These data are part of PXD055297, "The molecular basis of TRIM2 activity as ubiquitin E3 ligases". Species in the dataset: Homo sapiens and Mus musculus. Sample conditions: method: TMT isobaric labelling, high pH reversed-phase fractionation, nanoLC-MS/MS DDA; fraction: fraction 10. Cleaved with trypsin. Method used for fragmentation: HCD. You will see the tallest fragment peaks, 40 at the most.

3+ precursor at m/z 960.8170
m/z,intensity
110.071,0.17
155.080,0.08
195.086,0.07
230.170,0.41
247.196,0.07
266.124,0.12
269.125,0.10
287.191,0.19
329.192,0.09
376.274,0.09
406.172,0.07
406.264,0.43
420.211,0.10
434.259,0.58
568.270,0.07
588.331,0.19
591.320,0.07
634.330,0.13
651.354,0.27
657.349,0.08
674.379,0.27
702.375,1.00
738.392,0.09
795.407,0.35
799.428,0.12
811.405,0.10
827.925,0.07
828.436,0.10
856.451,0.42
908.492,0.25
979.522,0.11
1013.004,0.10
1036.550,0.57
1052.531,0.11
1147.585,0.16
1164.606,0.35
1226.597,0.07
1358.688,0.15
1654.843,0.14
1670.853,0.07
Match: (+229.16)-GFPGNPGP(+15.99)P(+15.99)GSPGAAGHQGAIGSPGPAGPR
Conf.: 0.65
Measured neutral mass: 2879.429 Da
Interpreted peaks: 110.071 (imm(H)) | 155.080 (int PG) | 195.086 (int GH) | 230.170 (whole tag) | 266.124 (int HQ) | 269.125 (int PGN) | 287.191 (b1) | 329.192 (y3) | 406.264 (a2) | 434.259 (b2) | 588.331 (b4) | 634.330 (y7-NH3) | 651.354 (y7) | 674.379 (a5) | 702.375 (b5) | 738.392 (y8) | 795.407 (y9) | 799.428 (b6) | 827.925 (y19^2+) | 856.451 (b7) | 908.492 (y10) | 979.522 (y11) | 1013.004 (y23^2+) | 1036.550 (y12) | 1147.585 (y13-NH3) | 1164.606 (y13) | 1226.597 (b11) | 1358.688 (y15) | 1654.843 (y19)